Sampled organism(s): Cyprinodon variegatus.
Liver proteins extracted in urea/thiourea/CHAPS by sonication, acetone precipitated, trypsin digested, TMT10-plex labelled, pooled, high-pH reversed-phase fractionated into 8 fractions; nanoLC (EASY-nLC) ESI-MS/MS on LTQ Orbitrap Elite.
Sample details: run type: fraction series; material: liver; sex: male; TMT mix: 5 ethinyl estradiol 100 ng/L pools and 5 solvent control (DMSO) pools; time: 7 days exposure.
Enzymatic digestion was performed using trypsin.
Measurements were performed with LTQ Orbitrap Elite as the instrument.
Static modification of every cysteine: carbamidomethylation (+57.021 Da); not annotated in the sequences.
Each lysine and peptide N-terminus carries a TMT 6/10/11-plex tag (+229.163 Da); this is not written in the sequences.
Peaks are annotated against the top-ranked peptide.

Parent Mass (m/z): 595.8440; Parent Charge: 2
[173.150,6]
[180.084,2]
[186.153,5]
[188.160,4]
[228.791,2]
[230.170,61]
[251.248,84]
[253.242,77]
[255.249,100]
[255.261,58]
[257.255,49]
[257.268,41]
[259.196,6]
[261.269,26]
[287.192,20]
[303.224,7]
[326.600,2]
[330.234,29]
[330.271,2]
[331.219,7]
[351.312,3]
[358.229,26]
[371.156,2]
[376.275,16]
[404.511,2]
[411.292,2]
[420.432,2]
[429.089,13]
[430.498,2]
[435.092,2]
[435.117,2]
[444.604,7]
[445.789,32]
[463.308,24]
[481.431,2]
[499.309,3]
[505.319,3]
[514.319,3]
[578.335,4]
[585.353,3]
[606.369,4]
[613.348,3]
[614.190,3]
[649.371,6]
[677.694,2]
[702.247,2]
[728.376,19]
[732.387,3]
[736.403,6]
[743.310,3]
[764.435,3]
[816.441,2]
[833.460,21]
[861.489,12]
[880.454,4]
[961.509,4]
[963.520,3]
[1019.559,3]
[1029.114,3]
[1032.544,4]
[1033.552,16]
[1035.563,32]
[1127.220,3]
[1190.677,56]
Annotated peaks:
230.170  cleaved tag
1190.677  prec
330.234  a2
358.229  b2
463.308  y2
833.460  y6
287.192  b1
728.376  b6
376.275  y1
259.196  a1
649.371  y4
736.403  y5
578.335  y3
613.348  b5
585.353  a5
Candidates, best first:
1. GAPSADSK - near certain
Modifications: only the fixed ones; Error: +2.2 ppm; Share of listed intensity explained: 31%; Observed mass: 1189.673 Da; Residues whose order the peaks leave open: none